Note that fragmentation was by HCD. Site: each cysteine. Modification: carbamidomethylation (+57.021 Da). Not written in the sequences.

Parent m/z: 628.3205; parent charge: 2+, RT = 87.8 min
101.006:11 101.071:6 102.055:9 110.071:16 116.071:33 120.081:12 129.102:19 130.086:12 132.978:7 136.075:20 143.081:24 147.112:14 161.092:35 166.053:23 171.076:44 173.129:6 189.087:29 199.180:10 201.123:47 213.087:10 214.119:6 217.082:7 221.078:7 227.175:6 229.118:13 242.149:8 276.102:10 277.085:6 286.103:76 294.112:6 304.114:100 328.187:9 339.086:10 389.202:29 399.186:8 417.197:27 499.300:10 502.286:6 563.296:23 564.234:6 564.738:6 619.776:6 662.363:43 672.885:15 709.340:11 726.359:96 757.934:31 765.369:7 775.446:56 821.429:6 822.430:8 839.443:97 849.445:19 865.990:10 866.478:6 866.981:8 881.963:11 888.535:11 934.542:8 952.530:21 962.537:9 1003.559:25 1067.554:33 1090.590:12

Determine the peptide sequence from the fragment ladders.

Precursor at m/z 628.3205 and 2+, hence neutral mass 1254.626 Da.

y series, C-terminal residue first, counted from water plus a proton (19.018):
y1 166.053: +147.035 = M(+15.99)
y2 294.112: +128.059 = Q
y4 563.296: +269.184 = a gap, perhaps L/I + R
y5 726.359: +163.063 = Y
y6 839.443: +113.084 = L/I
y7 952.530: +113.087 = L/I
y8 1067.554: +115.024 = D
Delta (MH+ - last y): 188.08 = a gap, perhaps G + M, or S + T

Here is the b series, read from the N-terminus and starting from a proton (1.007):
b2 189.087: +188.080 = a gap, perhaps G + M, or S + T
b3 304.114: +115.027 = D
b4 417.197: +113.083 = L/I
b ion 849.445: +432.248 = a gap that this step does not resolve
b ion 962.537: +113.092 = L/I
b ion 1090.590: +128.053 = Q
Mass difference, last b ion to MH+ minus H2O: 147.03 = M(+15.99)

b 849.445 plus y 563.296 differs from the neutral mass plus two protons by 156.10 = R

What the steps support is {188.080}DLLYRLQM[Oxidation]; they leave the rest open. Each L may be isoleucine.

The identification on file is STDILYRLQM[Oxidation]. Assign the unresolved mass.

The gap of 188.080 is ST, calculated 188.080.
Calculated mass 1254.628 Da; observed 1254.626 Da.

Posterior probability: 99%
Assigned peaks:
101.071: immonium Q
102.055: y1-CH4SO
136.075: immonium Y
161.092: a2
166.053: y1
171.076: b2-H2O
189.087: b2
199.180: int IL-CO
201.123: int DI-CO
217.082: int TD
227.175: int IL
229.118: int DI
242.149: int LQ
276.102: y2-H2O
277.085: y2-NH3
286.103: b3-H2O
294.112: y2
304.114: b3
389.202: a4
399.186: b4-H2O
417.197: b4
499.300: y4-CH4SO
563.296: y4
662.363: y5-CH4SO
709.340: y5-NH3
726.359: y5
775.446: y6-CH4SO
839.443: y6
849.445: b7
888.535: y7-CH4SO
952.530: y7
962.537: b8
1003.559: y8-CH4SO
1067.554: y8
1090.590: b9